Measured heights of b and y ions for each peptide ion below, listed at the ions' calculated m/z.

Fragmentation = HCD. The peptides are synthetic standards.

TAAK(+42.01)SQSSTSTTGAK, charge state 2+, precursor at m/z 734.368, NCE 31
[147.113, 3.0] y1
[173.092, 20.0] b2
[218.150, 2.0] y2
[244.129, 8.0] b3
[275.171, 7.0] y3
[376.219, 7.0] y4
[414.235, 15.0] b4
[477.267, 5.0] y5
[501.267, 3.0] b5
[564.299, 8.0] y6
[612.807, 10.0] y12^2
[629.325, 2.0] b6
[648.326, 4.0] y13^2
[665.346, 9.0] y7
[716.357, 2.0] b7
[752.378, 18.0] y8
[803.389, 1.0] b8
[839.411, 37.0] y9
[967.469, 24.0] y10
[1054.501, 100.0] y11
[1224.607, 12.0] y12
[1295.644, 9.0] y13

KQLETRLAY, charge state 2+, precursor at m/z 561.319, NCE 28
[182.081, 7.0] y1
[253.118, 3.0] y2
[257.161, 8.0] b2
[370.245, 4.0] b3
[378.722, 2.0] b6^2
[435.264, 5.0] b7^2
[470.782, 22.0] b8^2
[497.272, 3.0] y8^2
[499.287, 3.0] b4
[522.303, 2.0] y4
[623.351, 22.0] y5
[752.394, 28.0] y6
[756.436, 1.0] b6
[865.478, 100.0] y7
[869.520, 1.0] b7
[940.557, 3.0] b8
[993.536, 77.0] y8

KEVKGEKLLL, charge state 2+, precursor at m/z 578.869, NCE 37
[132.102, 32.0] y1
[245.186, 88.0] y2
[258.145, 36.0] b2
[357.213, 48.0] b3
[400.237, 32.0] b7^2
[456.779, 80.0] b8^2
[485.308, 44.0] b4
[486.365, 24.0] y4
[513.321, 64.0] b9^2
[542.330, 52.0] b5
[671.372, 64.0] b6
[672.429, 16.0] y6
[799.467, 64.0] b7
[800.524, 60.0] y7
[899.592, 32.0] y8
[912.551, 100.0] b8
[1028.635, 24.0] y9

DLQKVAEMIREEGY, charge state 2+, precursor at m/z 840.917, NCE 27
[182.081, 4.0] y1
[229.118, 23.0] b2
[239.103, 4.0] y2
[357.177, 36.0] b3
[485.272, 17.0] b4
[497.188, 1.0] y4
[584.340, 58.0] b5
[592.826, 6.0] b10^2
[653.289, 23.0] y5
[655.377, 17.0] b6
[657.348, 8.0] b11^2
[662.832, 33.0] y11^2
[721.869, 47.0] b12^2
[726.861, 25.0] y12^2
[750.380, 20.0] b13^2
[766.373, 17.0] y6
[783.403, 27.0] y13^2
[784.420, 10.0] b7
[897.413, 25.0] y7
[915.460, 6.0] b8
[1026.456, 28.0] y8
[1028.544, 7.0] b9
[1097.493, 100.0] y9
[1184.646, 3.0] b10
[1196.562, 56.0] y10
[1324.657, 14.0] y11
[1452.715, 1.0] y12

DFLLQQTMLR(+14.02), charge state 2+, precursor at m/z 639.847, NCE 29
[189.135, 12.0] y1
[263.103, 100.0] b2
[302.219, 7.0] y2
[376.187, 65.0] b3
[395.716, 5.0] y6^2
[433.259, 9.0] y3
[452.258, 4.0] y7^2
[489.271, 9.0] b4
[508.800, 3.0] y8^2
[534.307, 25.0] y4
[617.329, 3.0] b5
[662.365, 52.0] y5
[790.424, 94.0] y6
[903.508, 63.0] y7
[1016.592, 15.0] y8

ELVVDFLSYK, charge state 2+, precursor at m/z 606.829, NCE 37
[147.113, 34.0] y1
[243.134, 87.0] b2
[310.176, 52.0] y2
[342.202, 9.0] b3
[397.208, 100.0] y3
[510.292, 32.0] y4
[657.361, 50.0] y5
[772.388, 74.0] y6
[871.456, 65.0] y7
[970.524, 28.0] y8